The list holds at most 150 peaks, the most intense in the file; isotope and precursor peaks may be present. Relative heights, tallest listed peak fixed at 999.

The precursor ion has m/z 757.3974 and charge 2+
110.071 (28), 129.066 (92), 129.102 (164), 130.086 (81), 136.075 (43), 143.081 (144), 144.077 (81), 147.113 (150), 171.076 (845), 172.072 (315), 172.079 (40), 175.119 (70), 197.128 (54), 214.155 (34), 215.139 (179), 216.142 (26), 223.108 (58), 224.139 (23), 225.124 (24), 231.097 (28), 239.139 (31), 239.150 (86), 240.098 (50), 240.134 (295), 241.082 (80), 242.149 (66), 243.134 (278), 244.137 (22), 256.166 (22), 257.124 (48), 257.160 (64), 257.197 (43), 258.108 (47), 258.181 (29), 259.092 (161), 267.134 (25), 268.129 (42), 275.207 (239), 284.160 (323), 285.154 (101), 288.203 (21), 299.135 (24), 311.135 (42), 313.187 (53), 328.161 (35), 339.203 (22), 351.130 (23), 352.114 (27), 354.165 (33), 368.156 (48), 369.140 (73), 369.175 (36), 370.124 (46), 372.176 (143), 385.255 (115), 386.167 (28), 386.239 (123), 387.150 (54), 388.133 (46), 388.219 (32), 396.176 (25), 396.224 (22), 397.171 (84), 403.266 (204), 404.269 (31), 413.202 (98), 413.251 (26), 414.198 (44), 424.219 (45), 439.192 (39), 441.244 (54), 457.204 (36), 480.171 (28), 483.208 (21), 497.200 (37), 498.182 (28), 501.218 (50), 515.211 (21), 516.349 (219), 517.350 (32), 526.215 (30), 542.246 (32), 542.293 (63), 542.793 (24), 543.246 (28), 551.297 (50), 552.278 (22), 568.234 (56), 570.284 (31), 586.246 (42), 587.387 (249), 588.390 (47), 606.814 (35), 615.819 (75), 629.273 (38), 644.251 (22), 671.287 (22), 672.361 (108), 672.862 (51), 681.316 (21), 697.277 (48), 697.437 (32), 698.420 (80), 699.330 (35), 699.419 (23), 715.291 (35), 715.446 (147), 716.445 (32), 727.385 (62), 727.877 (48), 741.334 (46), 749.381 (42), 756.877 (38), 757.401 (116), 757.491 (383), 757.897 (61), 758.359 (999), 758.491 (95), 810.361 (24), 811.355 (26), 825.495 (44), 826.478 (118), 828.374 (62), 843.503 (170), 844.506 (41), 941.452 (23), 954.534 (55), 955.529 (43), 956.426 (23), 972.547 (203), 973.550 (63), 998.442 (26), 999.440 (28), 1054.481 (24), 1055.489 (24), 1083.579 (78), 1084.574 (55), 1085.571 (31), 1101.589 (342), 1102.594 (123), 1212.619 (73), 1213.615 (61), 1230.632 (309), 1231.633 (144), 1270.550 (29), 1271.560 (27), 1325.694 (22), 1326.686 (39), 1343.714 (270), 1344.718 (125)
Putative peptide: [Acetyl]-QLEEEQQALQKK, 0.99
Molecular formula: C64H108N18O24 | Mass error: +1.2 ppm | Bonds covered: 11 of 11 | Species: Homo sapiens | Neutral mass: 1512.780 Da
Assigned peaks: 129.102 [y1-H2O]; 130.086 [y1-NH3]; 143.081 [a1]; 147.113 [y1]; 171.076 [b1]; 172.079 [b1 isotope]; 214.155 [int. LQ-CO]; 215.139 [int. LE-CO]; 216.142 [int. LE-CO isotope]; 225.124 [int. LE-H2O]; 231.097 [int. EE-CO]; 240.098 [int. EQ-H2O]; 241.082 [int. EE-H2O]; 242.149 [int. LQ]; 243.134 [int. LE]; 244.137 [int. LE isotope]; 256.166 [a2]; 257.124 [int. QQ]; 257.160 [int. QK]; 257.197 [y2-H2O]; 258.108 [int. EQ]; 258.181 [y2-NH3]; 259.092 [int. EE]; 267.134 [b2-NH3]; 275.207 [y2]; 284.160 [b2]; 313.187 [int. QAL]; 328.161 [int. QQA]; 354.165 [int. LEE-H2O]; 368.156 [int. EQQ-H2O]; 369.140 [int. EEQ-H2O]; 370.124 [int. EEE-H2O]; 372.176 [int. LEE]; 385.255 [y3-H2O]; 386.167 [int. EQQ]; 386.239 [y3-NH3]; 387.150 [int. EEQ]; 388.133 [int. EEE]; 396.176 [b3-NH3]; 403.266 [y3]; 404.269 [y3 isotope]; 413.202 [b3]; 441.244 [int. QQAL]; 457.204 [int. EQQA]; 501.218 [int. LEEE]; 515.211 [int. EEQQ]; 516.349 [y4]; 517.350 [y4 isotope]; 542.246 [b4]; 542.293 [y9-H2O++]; 542.793 [y9-H2O++ isotope]; 551.297 [y9++]; 587.387 [y5]; 588.390 [y5 isotope]; 606.814 [y10-H2O++]; 615.819 [y10++]; 671.287 [b5]; 672.361 [y11++]; 672.862 [y11++ isotope]; 698.420 [y6-NH3]; 699.419 [y6-NH3 isotope]; 715.446 [y6]; 716.445 [y6 isotope]; 757.401 [precursor++]; 757.897 [precursor++ isotope]; 826.478 [y7-NH3]; 843.503 [y7]; 844.506 [y7 isotope]; 954.534 [y8-H2O]; 972.547 [y8]; 973.550 [y8 isotope]; 998.442 [b8]; 999.440 [b8 isotope]; 1083.579 [y9-H2O]; 1084.574 [y9-H2O isotope]; 1085.571 [y9-H2O 2nd isotope]; 1101.589 [y9]; 1102.594 [y9 isotope]; 1212.619 [y10-H2O]; 1213.615 [y10-H2O isotope]; 1230.632 [y10]; 1231.633 [y10 isotope]; 1325.694 [y11-H2O]; 1326.686 [y11-NH3]; 1343.714 [y11]; 1344.718 [y11 isotope]

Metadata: Sample source (organism): Homo sapiens. For digestion, trypsin was used. These are HCD spectra.